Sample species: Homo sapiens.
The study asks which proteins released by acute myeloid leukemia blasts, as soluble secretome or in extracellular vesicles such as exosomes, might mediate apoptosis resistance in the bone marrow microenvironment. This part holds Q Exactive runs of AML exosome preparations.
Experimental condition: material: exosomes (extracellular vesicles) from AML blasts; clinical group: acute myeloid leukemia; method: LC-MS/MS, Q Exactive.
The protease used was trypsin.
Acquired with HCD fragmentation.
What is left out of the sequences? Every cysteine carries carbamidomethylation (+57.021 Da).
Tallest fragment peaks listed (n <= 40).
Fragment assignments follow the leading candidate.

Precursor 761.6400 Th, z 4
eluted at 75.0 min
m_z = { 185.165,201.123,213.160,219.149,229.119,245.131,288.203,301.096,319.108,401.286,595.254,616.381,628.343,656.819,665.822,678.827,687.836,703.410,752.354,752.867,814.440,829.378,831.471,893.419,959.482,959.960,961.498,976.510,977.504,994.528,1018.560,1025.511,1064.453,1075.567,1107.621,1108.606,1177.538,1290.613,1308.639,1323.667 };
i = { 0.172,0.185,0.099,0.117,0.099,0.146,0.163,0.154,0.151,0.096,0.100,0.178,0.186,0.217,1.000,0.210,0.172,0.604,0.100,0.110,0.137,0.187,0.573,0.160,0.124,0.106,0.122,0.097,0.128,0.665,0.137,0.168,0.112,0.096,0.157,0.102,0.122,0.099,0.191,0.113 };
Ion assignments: 288.203 (y2 +LR), 401.286 (y3 +I), 616.381 (y5 +NT), 703.410 (y6 +S), 831.471 (y7 +Q), 994.528 (y8 +Y), 1107.621 (y9 +L), 319.108 (b3 +ASC), 595.254 (b5 +LY), 893.419 (b8 +GQL), 1025.511 (b18(2+)), 814.440 (y7-17), 976.510 (y8-18), 977.504 (y8-17), 301.096 (b3-18), 1290.613 (b11-17), 959.960 (b17-18(2+)), 201.123 (int DL-28), 229.119 (int DL)
Peptide matches:
1. ASCLYGQLPK[+42.0106]FQDGDLTLYQSNTILR (0.85)
Mods: acetylation on K10
Chemical formula: C135H211N35O43S
Theoretical neutral mass: 3042.5121 Da
Precursor mass error: +6.2 ppm
Protein: Glutathione S-transferase P (GSTP1, P09211)
Location: 46-71
Precursor neutral mass: 3042.531 Da